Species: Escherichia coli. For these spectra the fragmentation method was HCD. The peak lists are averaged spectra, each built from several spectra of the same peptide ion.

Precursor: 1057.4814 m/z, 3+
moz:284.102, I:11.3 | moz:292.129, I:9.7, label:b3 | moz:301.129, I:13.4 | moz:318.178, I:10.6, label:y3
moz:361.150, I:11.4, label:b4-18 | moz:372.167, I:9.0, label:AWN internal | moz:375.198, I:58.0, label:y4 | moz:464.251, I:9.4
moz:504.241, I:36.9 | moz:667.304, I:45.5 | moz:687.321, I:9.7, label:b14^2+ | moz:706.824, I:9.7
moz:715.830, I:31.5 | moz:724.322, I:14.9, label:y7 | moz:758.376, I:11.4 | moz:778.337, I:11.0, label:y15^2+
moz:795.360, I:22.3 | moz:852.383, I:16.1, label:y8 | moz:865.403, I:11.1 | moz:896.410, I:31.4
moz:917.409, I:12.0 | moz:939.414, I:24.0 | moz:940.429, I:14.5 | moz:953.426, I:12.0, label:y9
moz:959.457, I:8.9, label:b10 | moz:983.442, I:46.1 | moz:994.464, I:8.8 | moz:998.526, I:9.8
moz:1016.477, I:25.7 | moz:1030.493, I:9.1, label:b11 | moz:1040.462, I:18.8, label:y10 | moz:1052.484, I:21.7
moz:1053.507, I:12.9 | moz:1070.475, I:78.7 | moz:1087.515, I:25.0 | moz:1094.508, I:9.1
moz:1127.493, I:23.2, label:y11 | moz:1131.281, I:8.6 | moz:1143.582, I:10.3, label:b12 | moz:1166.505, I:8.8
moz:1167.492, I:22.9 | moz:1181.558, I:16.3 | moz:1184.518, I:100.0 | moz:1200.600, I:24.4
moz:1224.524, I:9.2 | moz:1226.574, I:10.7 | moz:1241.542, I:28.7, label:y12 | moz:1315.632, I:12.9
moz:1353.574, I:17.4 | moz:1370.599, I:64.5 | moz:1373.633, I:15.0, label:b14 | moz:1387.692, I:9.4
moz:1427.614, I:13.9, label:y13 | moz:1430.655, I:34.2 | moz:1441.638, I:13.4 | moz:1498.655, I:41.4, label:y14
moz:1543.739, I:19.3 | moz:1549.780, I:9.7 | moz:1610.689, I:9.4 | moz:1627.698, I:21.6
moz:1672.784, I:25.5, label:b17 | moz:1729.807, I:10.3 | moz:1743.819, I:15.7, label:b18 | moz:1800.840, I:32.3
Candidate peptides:
#1 FGSSISGSHVAIDDIEGAWNSSTQYEGGNKG	confident, 98%
Modifications: none; Monoisotopic mass: 3169.4225 Da; Bonds covered: 16 of 30; Order not fixed by the main ion series: F1-S3, S4-V10, I15-E16, Y25-G27, N29-G31